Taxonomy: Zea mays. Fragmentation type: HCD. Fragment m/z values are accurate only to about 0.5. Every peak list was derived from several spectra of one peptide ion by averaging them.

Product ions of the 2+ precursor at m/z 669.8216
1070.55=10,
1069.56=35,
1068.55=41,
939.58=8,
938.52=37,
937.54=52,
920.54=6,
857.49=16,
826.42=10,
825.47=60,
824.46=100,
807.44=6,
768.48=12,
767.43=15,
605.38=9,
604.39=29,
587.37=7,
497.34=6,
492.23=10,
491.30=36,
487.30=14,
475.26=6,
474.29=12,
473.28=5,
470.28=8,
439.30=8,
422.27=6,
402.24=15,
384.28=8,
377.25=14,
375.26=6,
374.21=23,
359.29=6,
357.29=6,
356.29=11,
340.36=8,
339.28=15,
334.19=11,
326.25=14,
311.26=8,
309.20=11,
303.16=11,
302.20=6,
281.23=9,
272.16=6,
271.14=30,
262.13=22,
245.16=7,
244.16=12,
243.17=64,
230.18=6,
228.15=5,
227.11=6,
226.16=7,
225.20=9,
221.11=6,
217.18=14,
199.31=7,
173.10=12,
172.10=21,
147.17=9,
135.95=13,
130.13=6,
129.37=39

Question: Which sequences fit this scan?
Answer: GGGVMLGYLNDDK - 0.99

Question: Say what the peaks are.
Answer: 147.17 y1, 172.10 b3, 243.17 a4, 262.13 y2, 271.14 b4, 359.29 y3-H2O, 374.21 a5, 377.25 y3, 384.28 b5-H2O, 402.24 b5, 473.28 y4-H2O, 474.29 y4-NH3, 487.30 a6, 491.30 y4, 492.23 y4 M+1, 497.34 b6-H2O, 587.37 y5-NH3, 604.39 y5, 605.38 y5 M+1, 767.43 y6, 807.44 y7-NH3, 824.46 y7, 825.47 y7 M+1, 920.54 y8-NH3, 937.54 y8, 938.52 y8 M+1, 1068.55 y9, 1069.56 y9 M+1

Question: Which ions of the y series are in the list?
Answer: y1, y2, y3, y4, y5, y6, y7, y8 and y9.

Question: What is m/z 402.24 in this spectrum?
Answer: The peak at m/z 402.24 comes from b5, that is, the first 5 residues (GGGVM), charge 1+.

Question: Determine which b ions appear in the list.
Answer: b3, b4 and b5.